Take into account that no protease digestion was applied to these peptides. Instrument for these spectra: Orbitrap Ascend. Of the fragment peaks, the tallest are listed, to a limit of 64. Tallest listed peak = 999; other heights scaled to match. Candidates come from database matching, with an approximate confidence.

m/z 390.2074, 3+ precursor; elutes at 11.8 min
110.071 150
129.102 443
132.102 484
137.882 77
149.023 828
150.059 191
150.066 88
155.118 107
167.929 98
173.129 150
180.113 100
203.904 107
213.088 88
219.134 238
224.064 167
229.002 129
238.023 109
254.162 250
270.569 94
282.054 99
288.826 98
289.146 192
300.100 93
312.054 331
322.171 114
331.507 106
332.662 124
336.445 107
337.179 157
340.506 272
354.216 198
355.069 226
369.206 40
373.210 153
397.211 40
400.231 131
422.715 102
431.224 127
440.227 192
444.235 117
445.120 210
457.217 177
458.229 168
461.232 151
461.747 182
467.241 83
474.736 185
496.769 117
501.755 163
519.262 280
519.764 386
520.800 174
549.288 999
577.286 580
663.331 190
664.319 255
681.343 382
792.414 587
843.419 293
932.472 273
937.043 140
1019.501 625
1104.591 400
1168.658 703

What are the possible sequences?
GPREHSKSASL
Match confidence: secure
Runners-up: none

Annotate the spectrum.
549.288 = a5 | 1019.501 = b10-H2O | 792.414 = b7 | 577.286 = b5 | 132.102 = y1 | 519.262 = b10(2+) | 932.472 = b9-H2O | 664.319 = b6 | 219.134 = y2 | 440.227 = b4 | 289.146 = b5(2+) | 110.071 = immonium H | 431.224 = b8-H2O(2+) | 332.662 = b6(2+)

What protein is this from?
Amyloid beta precursor protein binding family B member 1 (APBB1, O00213), residues 198 to 208.

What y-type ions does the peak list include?
y1 and y2.

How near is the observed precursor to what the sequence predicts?
The calculated m/z equals 390.2072; accordingly, the error equals +0.6 ppm.